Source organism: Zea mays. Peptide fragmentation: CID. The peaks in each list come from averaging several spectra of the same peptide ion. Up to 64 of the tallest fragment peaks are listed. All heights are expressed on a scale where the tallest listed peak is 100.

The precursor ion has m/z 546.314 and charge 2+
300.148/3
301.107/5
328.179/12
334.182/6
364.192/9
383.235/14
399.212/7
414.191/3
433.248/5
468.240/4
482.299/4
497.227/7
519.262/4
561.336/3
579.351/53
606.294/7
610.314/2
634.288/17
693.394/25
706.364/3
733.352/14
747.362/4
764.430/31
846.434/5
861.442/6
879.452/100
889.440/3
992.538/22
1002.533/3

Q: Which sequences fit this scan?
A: VLDANPVHVK [near certain, 99%]

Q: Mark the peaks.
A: 300.148 [internal LDA] | 301.107 [internal DAN] | 328.179 [b3] | 334.182 [internal PVH] | 383.235 [y3] | 399.212 [b4] | 414.191 [internal LDAN] | 433.248 [internal PVHV] | 482.299 [y4] | 579.351 [y5] | 610.314 [b6] | 693.394 [y6] | 764.430 [y7] | 846.434 [b8] | 861.442 [y8-H2O] | 879.452 [y8] | 992.538 [y9]

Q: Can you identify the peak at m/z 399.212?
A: What appears at m/z 399.212 is b4, namely the first 4 residues (VLDA), charge 1+.